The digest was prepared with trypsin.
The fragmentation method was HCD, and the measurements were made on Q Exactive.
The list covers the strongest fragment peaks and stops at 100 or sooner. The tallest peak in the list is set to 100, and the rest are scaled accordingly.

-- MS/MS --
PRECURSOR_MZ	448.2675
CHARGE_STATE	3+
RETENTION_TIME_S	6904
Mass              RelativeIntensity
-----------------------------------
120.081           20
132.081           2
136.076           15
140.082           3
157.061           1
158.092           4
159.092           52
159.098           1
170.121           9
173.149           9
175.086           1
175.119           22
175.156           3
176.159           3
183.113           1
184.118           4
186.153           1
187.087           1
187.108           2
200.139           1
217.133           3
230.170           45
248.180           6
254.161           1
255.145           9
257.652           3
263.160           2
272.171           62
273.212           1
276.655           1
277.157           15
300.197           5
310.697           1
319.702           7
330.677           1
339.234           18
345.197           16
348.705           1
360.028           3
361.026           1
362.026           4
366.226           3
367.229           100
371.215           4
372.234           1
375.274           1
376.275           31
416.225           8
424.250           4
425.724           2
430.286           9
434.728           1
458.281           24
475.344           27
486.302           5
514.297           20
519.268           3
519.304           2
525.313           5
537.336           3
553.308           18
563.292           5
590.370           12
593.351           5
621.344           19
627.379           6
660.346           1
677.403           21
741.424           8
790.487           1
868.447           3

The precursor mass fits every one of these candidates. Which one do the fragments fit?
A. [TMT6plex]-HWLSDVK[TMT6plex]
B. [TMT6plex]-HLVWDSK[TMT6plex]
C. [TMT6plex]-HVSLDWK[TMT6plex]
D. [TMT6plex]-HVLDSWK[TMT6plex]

A, [TMT6plex]-HWLSDVK[TMT6plex]. A count of matched b and y ions gives 11 for A, 3 for B, 3 for C and 3 for D.

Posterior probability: 99%
Ion assignments: 376.275: y1, 475.344: y2, 590.370: y3, 677.403: y4, 790.487: y5, 367.229: b1, 184.118: b1++, 553.308: b2, 277.157: b2++, 868.447: b5, 434.728: b5++, 425.724: b5-H2O++, 339.234: a1, 525.313: a2, 159.092: Imm-W, 230.170: cleaved tag